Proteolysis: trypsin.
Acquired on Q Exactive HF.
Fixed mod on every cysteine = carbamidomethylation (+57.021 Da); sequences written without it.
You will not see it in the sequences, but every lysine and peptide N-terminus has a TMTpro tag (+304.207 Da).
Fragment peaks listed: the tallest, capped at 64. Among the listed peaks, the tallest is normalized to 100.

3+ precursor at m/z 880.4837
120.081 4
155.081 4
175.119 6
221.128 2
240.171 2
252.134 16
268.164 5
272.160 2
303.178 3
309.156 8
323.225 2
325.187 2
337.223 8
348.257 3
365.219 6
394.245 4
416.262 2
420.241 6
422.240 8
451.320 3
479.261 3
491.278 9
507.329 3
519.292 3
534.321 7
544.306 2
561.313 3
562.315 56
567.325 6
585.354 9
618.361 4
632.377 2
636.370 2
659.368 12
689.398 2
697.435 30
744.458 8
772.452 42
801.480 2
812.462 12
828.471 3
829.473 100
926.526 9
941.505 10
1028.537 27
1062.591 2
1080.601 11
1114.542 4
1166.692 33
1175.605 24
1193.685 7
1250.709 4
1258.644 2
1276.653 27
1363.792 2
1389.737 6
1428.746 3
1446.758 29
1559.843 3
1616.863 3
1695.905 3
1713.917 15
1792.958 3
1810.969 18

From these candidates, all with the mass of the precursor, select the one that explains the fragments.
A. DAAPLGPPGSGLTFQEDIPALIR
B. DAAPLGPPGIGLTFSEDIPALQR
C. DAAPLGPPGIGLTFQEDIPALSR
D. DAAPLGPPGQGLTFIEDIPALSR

DAAPLGPPGIGLTFSEDIPALQR, listed as B.

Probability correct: 99%
Fragment assignments: 175.119 y1 +R; 303.178 y2 +Q; 416.262 y3 +L; 697.435 y6 +IPA; 812.462 y7 +D; 941.505 y8 +E; 1028.537 y9 +S; 1175.605 y10 +F; 1276.653 y11 +T; 1389.737 y12 +L; 1446.758 y13 +G; 1559.843 y14 +I; 1616.863 y15 +G; 1713.917 y16 +P; 1810.969 y17 +P; 420.241 b1 +D; 491.278 b2 +A; 562.315 b3 +A; 659.368 b4 +P; 772.452 b5 +L; 829.473 b6 +G; 926.526 b7 +P; 1080.601 b9 +PG; 1193.685 b10 +I; 1250.709 b11 +G; 1363.792 b12 +L; 567.325 y5-17; 1258.644 y11-18; 1428.746 y13-18; 1695.905 y16-18; 1792.958 y17-18; 544.306 b3-18; 1062.591 b9-18; 534.321 a3; 744.458 a5; 801.480 a6; 155.081 int(GP); 252.134 int(GPP); 268.164 int(PLG); 272.160 int(GLT); 309.156 int(GPPG); 325.187 int(PGIG); 365.219 int(PLGP); 422.240 int(PPGIG); 519.292 int(PLGPPG); 120.081 F immonium